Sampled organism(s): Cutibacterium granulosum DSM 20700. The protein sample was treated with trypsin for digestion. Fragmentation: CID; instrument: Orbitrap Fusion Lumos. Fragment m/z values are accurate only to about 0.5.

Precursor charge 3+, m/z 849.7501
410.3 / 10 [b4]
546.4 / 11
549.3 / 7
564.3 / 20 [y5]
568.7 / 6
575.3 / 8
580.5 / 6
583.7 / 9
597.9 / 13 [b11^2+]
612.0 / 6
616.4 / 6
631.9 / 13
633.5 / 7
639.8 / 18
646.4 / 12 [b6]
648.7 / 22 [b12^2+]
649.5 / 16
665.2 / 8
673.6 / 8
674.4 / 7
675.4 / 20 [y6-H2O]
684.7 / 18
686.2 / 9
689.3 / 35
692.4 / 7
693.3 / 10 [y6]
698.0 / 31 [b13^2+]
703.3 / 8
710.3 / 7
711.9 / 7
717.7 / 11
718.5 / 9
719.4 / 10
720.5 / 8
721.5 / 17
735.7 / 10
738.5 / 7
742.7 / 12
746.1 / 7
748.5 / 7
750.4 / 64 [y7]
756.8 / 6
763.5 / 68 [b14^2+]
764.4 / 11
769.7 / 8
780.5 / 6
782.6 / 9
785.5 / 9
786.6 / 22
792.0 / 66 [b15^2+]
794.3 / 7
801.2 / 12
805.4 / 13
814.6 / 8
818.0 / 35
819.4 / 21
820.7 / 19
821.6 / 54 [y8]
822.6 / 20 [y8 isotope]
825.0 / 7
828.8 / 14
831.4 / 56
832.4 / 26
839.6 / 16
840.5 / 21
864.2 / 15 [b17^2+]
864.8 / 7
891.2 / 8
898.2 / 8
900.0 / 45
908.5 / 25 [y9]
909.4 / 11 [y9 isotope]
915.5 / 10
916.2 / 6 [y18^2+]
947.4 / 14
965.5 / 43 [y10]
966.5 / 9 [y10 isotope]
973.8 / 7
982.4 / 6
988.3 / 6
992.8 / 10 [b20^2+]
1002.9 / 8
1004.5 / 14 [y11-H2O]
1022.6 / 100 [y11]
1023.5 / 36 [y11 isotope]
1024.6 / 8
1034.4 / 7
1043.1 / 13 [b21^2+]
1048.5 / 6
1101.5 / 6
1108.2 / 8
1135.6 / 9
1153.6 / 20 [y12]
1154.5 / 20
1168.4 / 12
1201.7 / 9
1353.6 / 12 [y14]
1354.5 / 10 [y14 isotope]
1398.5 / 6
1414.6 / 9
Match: GRPVHVASQDFTVMGGSAGETQSTK [0.99]
Chemical formula: C106H171N33O38S
Monoisotopic mass: 2546.2183 Da
Precursor error: +4.0 ppm
Taxon: Cutibacterium granulosum
Observed mass: 2546.228 Da
Cleavage: one end was not made by the enzyme
Order not shown by the fragments: G1-V4, H5-V6, S8-F11, Q22-K25